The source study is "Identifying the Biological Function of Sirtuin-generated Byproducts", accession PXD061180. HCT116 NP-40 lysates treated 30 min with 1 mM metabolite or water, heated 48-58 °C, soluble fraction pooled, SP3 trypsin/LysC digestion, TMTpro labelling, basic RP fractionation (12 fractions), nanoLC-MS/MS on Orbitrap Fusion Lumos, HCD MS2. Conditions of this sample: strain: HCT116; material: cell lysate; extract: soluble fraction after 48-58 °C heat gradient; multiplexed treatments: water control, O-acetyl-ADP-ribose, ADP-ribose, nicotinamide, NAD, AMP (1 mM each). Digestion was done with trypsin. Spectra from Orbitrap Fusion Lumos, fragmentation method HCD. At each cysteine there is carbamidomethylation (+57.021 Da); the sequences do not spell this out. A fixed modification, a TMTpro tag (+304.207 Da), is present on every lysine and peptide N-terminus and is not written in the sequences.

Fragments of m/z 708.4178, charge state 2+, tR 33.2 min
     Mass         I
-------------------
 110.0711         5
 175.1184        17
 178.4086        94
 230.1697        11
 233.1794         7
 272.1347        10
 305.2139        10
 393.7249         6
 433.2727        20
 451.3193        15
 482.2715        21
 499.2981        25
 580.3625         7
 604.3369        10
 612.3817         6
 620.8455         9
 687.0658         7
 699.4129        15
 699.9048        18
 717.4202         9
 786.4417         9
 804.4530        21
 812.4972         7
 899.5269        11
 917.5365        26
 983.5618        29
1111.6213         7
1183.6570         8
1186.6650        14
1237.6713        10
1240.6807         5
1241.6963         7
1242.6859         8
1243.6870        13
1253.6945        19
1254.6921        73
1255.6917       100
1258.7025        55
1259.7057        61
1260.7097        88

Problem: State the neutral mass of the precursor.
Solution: That works out to 1414.821 Da: (m/z − 1.00728) × 2.

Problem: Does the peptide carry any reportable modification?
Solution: Negative.

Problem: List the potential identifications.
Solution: QGNLSLPLNR (99%)

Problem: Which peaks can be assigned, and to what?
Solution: 175.1184 is y1, 499.2981 is y4, 612.3817 is y5, 699.4129 is y6, 812.4972 is y7, 983.5618 is y9, 433.2727 is b1, 604.3369 is b3, 717.4202 is b4, 804.4530 is b5, 917.5365 is b6, 272.1347 is y2-NH3, 482.2715 is y4-NH3, 786.4417 is b5-H2O, 899.5269 is b6-H2O, 699.9048 is prec-NH3²⁺, 305.2139 is tag ion

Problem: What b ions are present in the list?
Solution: b1, b3, b4, b5 and b6.